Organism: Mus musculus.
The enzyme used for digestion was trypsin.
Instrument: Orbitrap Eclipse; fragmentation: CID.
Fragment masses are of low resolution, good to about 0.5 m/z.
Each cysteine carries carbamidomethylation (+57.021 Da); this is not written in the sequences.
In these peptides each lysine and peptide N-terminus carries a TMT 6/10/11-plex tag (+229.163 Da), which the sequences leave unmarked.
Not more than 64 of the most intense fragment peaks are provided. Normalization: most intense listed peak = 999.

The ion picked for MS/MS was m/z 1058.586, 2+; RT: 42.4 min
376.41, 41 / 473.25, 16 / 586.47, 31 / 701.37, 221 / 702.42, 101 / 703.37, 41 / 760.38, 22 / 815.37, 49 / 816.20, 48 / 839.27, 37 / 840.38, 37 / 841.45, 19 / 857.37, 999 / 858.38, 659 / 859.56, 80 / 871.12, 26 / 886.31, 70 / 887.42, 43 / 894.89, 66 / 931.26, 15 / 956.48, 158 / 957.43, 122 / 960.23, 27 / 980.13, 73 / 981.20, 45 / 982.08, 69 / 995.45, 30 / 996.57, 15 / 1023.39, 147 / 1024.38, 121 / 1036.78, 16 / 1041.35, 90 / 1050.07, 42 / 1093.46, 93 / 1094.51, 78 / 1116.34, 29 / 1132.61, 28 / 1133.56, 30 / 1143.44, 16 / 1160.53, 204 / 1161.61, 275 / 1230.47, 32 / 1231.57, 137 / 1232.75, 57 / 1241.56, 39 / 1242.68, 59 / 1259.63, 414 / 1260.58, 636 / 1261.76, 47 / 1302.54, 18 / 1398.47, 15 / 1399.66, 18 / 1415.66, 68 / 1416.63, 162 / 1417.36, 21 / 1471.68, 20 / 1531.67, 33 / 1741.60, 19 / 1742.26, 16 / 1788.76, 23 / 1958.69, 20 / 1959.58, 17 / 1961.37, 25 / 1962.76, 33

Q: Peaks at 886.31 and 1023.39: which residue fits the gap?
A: The peaks are 137.08 apart, matching histidine (H) with residue mass 137.06.

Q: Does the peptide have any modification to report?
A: No, nothing to report.

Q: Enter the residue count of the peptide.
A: It has 17 residues.

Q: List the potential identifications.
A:
- VGSLDNAHHVPGGGNVK, 0.99

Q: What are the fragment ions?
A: 376.41 [y1+], 760.38 [y6+], 857.37 [y7+], 956.48 [y8+], 1093.46 [y9+], 1230.47 [y10+], 1415.66 [y12+], 473.25 [b3+], 586.47 [b4+], 701.37 [b5+], 815.37 [b6+], 886.31 [b7+], 1023.39 [b8+], 1160.53 [b9+], 1259.63 [b10+], 839.27 [y7-H2O+], 840.38 [y7-NH3+], 1143.44 [b9-NH3+], 1241.56 [b10-H2O+], 1242.68 [b10-NH3+], 995.45 [a8+], 1132.61 [a9+], 1231.57 [a10+], 702.42 [b5+ isotope], 841.45 [y7-NH3+ isotope], 858.38 [y7+ isotope], 887.42 [b7+ isotope], 957.43 [y8+ isotope], 1024.38 [b8+ isotope], 1094.51 [y9+ isotope]

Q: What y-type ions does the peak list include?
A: y1, y6, y7, y8, y9, y10 and y12.

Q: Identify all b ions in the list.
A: b3, b4, b5, b6, b7, b8, b9 and b10.

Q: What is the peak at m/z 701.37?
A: The identity of the m/z 701.37 peak is b5+: the first 5 residues (VGSLD), charge 1+.

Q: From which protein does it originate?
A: Microtubule-associated protein 2 (Map2, P20357), residues 1741 to 1757.